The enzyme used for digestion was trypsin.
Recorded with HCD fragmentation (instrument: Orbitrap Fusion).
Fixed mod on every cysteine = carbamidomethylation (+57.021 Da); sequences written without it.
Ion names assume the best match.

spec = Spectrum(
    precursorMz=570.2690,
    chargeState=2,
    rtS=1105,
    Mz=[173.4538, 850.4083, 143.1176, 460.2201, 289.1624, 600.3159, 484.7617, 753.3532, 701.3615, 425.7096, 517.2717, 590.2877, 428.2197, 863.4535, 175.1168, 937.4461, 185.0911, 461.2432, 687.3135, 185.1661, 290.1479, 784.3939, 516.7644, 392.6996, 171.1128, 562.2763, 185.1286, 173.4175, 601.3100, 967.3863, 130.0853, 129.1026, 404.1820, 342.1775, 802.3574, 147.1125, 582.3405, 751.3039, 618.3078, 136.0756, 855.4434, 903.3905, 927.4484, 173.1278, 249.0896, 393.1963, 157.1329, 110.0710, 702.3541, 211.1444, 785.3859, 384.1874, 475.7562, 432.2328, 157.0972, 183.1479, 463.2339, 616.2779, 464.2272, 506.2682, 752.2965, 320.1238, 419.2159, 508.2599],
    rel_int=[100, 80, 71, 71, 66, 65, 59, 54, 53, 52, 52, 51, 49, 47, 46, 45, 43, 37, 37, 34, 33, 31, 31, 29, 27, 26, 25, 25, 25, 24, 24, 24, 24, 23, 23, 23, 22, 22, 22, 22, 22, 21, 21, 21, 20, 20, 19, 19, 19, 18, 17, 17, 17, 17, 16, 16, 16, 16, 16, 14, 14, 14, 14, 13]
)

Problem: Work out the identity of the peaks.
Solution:
* 175.1168 = y_1 +R
* 289.1624 = y_2 +N
* 461.2432 = y_4 +AT
* 590.2877 = y_5 +E
* 753.3532 = y_6 +Y
* 850.4083 = y_7 +P
* 425.7096 = y_7++
* 937.4461 = y_8 +S
* 460.2201 = y_8-H2O++
* 185.0911 = b_2-H2O
* 136.0756 = Imm-Y

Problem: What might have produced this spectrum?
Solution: TTSPYEATNR, confident

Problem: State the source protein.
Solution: RNA polymerase sigma factor SigA (rpoD, D5RBS4), residues 333 to 342.

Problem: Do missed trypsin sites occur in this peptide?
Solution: No.

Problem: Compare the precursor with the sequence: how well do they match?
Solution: m/z calculated: 570.2700. Resulting error: -1.8 ppm.